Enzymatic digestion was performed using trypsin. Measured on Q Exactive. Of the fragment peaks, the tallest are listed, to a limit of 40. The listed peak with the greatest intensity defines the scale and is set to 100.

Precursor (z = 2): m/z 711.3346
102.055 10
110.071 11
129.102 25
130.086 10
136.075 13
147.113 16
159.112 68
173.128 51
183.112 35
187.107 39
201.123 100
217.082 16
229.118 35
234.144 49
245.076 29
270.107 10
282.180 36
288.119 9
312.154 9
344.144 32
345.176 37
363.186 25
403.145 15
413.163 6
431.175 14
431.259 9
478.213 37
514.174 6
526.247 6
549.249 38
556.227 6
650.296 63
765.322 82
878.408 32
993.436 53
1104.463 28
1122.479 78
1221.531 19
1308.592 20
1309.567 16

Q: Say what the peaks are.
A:
y1 +K	147.113
y2 +S	234.144
y3 +E	363.186
y4 +D	478.213
y5 +A	549.249
y6 +T	650.296
y7 +D	765.322
y8 +I	878.408
y9 +D	993.436
y10 +E	1122.479
y11 +V	1221.531
y12 +S	1308.592
b2 +IS	201.123
y1-H2O	129.102
y1-NH3	130.086
y3-H2O	345.176
y10-H2O	1104.463
b2-H2O	183.112
b3-H2O	282.180
b5-H2O	526.247
a2	173.128
internal SV-CO	159.112
internal SV	187.107
internal DT	217.082
internal VE	229.118
internal ED	245.076
internal DTA-H2O	270.107
internal DTA	288.119
internal VED	344.144
internal DTAD	403.145
internal SVED	431.175
imm. E	102.055

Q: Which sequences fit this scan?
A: ISVEDIDTADESK 99%